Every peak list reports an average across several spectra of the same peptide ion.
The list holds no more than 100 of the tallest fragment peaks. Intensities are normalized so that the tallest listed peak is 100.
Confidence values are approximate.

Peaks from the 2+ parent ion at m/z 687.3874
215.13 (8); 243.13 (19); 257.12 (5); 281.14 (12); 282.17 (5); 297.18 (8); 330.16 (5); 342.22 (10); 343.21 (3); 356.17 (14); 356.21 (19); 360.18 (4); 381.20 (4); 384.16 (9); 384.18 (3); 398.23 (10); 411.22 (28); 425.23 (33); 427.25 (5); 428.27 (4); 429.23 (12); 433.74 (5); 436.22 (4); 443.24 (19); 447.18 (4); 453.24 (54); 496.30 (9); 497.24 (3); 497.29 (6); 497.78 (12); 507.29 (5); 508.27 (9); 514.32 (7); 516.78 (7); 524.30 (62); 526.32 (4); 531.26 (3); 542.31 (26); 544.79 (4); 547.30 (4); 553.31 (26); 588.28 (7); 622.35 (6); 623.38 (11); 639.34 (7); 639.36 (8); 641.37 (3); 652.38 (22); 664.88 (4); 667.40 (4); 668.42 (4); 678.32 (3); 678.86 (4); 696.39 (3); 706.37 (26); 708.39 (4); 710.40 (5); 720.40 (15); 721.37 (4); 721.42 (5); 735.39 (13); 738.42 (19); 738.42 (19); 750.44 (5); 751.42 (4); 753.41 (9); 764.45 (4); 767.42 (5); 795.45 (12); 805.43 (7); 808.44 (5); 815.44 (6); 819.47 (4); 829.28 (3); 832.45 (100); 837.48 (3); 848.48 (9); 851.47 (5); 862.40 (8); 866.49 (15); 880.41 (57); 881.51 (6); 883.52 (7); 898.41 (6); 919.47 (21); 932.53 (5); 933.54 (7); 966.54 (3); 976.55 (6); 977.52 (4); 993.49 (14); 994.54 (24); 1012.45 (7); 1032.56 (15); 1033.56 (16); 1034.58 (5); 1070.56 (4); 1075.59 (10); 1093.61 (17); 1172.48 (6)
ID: IEISVPVGAQVVY
P(correct): 0.99
Next best: nothing close
Molecular formula: C64H104N14O19
Theoretical neutral mass: 1372.7602 Da
Bond coverage: 10 of 12
Peaks accounted for:
215.13 → a2
243.13 → b2
257.12 → int. GAQ
281.14 → y2
330.16 → int. EIS
356.21 → b3
398.23 → int. AQVV
425.23 → b4-H2O
429.23 → int. EISV
443.24 → b4
453.24 → int. PVGAQ
508.27 → y4
514.32 → a5
524.30 → b5-H2O
542.31 → b5
639.36 → b6
678.86 → precursor-NH3²⁺
735.39 → y7
738.42 → b7
795.45 → b8
832.45 → y8
848.48 → b9-H2O
866.49 → b9
966.54 → a10
976.55 → b10-H2O
977.52 → b10-NH3
994.54 → b10
1075.59 → b11-H2O
1093.61 → b11

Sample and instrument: In terms of species, the sample is from Zea mays. Fragmentation = CID.